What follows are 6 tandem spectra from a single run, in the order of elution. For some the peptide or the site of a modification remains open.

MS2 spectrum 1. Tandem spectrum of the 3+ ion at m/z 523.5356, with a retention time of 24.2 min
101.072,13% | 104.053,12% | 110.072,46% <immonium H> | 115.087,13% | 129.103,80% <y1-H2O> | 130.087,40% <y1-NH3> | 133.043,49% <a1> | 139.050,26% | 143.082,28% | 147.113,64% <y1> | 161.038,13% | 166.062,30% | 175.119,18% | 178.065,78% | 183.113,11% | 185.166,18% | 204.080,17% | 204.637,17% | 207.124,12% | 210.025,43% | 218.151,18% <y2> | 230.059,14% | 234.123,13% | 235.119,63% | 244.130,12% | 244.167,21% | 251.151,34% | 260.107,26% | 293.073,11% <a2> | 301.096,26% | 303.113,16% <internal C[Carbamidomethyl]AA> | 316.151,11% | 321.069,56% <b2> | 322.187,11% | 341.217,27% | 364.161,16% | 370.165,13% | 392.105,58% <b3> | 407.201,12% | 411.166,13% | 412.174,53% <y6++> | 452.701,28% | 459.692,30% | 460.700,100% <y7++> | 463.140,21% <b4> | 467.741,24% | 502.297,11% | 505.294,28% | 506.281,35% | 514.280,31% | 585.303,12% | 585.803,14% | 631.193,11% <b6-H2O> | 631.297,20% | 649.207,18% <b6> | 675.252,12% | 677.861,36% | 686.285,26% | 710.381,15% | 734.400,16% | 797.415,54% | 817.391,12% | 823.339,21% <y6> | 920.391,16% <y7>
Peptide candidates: {"C[Carbamidomethyl]C[Carbamidomethyl]AAADPH[Oxidation]EC[Carbamidomethyl]YAK": "45%", "another sequence or form": "55%"}

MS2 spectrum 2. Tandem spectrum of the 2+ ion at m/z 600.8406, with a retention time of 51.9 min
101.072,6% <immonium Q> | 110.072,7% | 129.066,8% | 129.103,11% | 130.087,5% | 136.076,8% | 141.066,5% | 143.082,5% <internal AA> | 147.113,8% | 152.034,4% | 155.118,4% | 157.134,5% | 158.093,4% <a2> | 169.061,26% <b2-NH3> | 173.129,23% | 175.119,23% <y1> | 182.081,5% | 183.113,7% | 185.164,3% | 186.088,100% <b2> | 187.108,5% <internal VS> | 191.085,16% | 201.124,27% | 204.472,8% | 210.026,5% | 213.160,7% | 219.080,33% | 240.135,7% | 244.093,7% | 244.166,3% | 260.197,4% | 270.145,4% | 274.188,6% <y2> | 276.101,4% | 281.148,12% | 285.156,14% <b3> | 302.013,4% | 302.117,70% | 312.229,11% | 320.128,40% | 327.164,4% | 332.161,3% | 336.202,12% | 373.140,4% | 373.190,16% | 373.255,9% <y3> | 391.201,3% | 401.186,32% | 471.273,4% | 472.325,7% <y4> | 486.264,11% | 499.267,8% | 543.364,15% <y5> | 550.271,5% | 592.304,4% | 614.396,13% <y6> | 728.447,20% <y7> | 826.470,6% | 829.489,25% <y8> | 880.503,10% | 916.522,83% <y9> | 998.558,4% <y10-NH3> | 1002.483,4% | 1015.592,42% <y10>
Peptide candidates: {"GQVSTNAAVVVR": "99%"}
Monoisotopic mass: 1199.6622 Da; Specificity: one end was not made by the enzyme

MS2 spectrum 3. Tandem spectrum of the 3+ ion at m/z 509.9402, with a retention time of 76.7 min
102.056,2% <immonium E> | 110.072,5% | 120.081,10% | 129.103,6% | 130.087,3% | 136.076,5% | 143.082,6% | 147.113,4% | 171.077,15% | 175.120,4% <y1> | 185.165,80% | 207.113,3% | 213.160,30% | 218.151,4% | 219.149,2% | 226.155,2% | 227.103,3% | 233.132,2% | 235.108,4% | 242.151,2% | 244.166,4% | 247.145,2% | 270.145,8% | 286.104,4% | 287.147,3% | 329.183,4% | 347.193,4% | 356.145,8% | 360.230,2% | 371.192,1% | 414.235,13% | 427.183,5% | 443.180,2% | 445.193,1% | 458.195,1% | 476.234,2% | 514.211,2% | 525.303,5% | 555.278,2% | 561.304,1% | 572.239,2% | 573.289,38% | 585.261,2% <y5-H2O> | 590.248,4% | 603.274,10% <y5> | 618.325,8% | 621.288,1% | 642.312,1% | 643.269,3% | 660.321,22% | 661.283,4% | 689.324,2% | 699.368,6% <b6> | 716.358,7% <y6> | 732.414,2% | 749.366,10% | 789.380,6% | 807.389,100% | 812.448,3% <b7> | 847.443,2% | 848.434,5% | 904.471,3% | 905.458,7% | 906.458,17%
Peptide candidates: {"KLAEQELIET[Dehydrated]SER": "15%", "KLAEQELIETS[Dehydrated]ER": "10%", "KLAEQELIETSE[Dehydrated]R": "5%", "KLAEQELIE[Dehydrated]TSER": "5%", "another sequence or form": "65%"}

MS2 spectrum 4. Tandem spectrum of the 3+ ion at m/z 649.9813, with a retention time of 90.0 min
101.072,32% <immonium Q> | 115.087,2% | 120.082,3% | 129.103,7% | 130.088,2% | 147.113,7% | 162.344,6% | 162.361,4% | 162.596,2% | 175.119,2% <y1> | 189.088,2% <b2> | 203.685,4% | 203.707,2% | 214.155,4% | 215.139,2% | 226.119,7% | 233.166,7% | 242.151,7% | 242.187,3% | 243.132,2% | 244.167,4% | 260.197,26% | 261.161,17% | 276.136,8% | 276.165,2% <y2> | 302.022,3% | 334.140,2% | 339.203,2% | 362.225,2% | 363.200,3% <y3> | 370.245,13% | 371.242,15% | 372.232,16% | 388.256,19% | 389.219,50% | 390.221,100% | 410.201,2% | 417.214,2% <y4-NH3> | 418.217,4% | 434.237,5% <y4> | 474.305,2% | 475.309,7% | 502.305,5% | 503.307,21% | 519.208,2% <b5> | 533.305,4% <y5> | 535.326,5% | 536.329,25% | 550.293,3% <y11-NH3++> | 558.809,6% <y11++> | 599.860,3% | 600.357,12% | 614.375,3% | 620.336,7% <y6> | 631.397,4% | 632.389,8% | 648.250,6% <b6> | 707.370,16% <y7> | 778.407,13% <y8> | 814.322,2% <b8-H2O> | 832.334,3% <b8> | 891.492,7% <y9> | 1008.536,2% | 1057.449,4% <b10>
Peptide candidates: {"TSN[Deamidated]SQEPSPQLASSVASTR": "70%", "TSNSQ[Deamidated]EPSPQLASSVASTR": "30%"}

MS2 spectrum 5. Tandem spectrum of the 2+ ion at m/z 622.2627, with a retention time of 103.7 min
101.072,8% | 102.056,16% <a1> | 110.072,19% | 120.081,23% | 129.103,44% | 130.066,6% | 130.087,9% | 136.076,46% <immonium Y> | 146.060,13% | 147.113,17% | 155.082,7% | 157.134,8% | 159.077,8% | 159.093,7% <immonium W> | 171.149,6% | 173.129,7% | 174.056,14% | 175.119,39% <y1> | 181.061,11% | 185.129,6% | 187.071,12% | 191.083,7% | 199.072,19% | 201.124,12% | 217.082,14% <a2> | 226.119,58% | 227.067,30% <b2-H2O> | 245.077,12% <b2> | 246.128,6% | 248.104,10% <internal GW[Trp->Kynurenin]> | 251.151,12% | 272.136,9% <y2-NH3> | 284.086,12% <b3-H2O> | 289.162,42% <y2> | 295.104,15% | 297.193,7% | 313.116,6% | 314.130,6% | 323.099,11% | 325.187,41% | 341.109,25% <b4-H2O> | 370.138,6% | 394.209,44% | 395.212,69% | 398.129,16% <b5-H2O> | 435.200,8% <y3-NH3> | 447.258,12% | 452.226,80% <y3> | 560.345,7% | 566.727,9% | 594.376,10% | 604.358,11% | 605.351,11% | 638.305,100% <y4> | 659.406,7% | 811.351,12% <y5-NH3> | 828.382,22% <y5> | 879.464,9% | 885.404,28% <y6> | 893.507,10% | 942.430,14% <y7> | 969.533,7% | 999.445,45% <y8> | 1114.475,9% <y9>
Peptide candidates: {"EDGGGW[Trp->Kynurenin]WYNR": "90%"}
Monoisotopic mass: 1242.5054 Da

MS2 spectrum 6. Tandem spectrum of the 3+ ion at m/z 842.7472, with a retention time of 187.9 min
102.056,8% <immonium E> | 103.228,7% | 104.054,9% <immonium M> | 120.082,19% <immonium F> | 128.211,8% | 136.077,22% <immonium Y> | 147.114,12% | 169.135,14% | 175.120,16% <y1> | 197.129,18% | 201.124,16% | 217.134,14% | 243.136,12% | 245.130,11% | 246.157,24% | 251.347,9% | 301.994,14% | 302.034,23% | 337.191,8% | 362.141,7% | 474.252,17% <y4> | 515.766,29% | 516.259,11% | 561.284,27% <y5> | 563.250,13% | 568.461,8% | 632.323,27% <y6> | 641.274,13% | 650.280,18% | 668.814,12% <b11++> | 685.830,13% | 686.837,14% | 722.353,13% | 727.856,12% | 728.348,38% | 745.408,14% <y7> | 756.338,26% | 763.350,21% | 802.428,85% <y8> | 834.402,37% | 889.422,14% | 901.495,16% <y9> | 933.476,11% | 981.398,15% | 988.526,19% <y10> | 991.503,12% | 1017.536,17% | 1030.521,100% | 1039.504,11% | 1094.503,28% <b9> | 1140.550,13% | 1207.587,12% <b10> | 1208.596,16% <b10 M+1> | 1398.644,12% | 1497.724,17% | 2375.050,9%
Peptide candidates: {"AM[Oxidation]FDHLSYLLENSSVGLASPAMR via the M+1 peak": "90%", "AMFDH[Oxidation]LSYLLENSSVGLASPAMR via the M+1 peak": "5%"}
Monoisotopic mass: 2524.2090 Da

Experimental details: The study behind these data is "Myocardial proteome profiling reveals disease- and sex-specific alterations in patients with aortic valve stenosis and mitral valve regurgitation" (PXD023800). The sample material stems from Homo sapiens. The sample: run type: pooled QC; method: Q Exactive HF-X, label-free data-dependent acquisition, unfractionated. Digest: trypsin. Fragmentation | HCD.